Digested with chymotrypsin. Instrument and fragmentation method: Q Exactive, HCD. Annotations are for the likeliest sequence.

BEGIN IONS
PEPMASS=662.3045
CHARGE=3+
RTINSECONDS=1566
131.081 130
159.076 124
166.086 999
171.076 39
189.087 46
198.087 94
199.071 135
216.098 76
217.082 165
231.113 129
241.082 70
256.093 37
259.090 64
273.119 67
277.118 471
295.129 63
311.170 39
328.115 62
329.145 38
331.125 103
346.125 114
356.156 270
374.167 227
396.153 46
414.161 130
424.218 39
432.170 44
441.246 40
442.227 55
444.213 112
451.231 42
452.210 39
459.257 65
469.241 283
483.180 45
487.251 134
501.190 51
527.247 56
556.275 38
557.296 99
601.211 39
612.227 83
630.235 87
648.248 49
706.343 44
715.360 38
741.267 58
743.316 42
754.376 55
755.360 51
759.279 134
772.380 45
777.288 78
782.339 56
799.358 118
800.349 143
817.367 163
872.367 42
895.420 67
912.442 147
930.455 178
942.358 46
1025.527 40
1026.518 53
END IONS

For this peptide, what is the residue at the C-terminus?
Phenylalanine, written F.

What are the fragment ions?
- y1, 166.086
- y2, 295.129
- b2, 159.076
- b3, 273.119
- b4, 374.167
- b5, 487.251
- b8, 817.367
- b9, 930.455
- y2-H2O, 277.118
- b3-NH3, 256.093
- b4-H2O, 356.156
- b5-H2O, 469.241
- b6-H2O, 556.275
- b8-H2O, 799.358
- b8-NH3, 800.349
- b9-H2O, 912.442
- b10-H2O, 1025.527
- b10-NH3, 1026.518
- a2, 131.081
- a5, 459.257
- int(SE-CO), 189.087
- int(NT-H2O), 198.087
- int(SE-H2O), 199.071
- int(NT), 216.098
- int(SE), 217.082
- int(EE-H2O), 241.082
- int(EE), 259.090
- int(ESE-H2O), 328.115
- int(SDQ), 331.125
- int(ESE), 346.125

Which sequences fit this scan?
SANTISDQLLGTGSESEEF
Conf.: 99%
Next best: nothing close

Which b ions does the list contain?
b2, b3, b4, b5, b8 and b9.